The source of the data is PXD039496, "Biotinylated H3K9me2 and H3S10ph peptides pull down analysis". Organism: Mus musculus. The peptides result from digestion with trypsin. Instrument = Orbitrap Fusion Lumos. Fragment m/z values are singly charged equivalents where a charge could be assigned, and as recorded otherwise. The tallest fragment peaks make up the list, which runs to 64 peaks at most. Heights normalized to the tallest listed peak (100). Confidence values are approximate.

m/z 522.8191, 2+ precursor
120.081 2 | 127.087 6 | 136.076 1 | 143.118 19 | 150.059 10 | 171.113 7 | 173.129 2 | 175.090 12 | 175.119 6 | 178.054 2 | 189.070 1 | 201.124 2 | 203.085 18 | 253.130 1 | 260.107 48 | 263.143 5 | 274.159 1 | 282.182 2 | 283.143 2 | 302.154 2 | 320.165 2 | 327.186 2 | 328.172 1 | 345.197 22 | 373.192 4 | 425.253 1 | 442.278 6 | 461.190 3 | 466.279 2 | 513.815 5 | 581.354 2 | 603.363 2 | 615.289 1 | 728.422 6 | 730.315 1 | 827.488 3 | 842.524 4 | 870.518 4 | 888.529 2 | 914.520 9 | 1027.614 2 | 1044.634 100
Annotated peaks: 120.081 immonium F, 173.129 a2, 175.119 y1, 201.124 b2, 282.182 b3-H2O, 425.253 y4-NH3, 442.278 y4, 466.279 y8++, 513.815 precursor-H2O++, 581.354 y5-NH3, 603.363 b5, 728.422 y6-NH3, 827.488 y7-NH3, 842.524 a8, 870.518 b8, 914.520 y8-NH3, 1044.634 precursor
Best match: ISVFRPGLR
ID confidence: confident, 99%
Modifications: none
Precursor error: -0.3 ppm
Share of listed intensity explained: 47%
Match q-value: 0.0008
Protein match: Single-stranded DNA-binding protein, mitochondrial (Ssbp1, Q9CYR0)
Position in protein: 87-95
Order taken from the database: V3-R5, P6-L8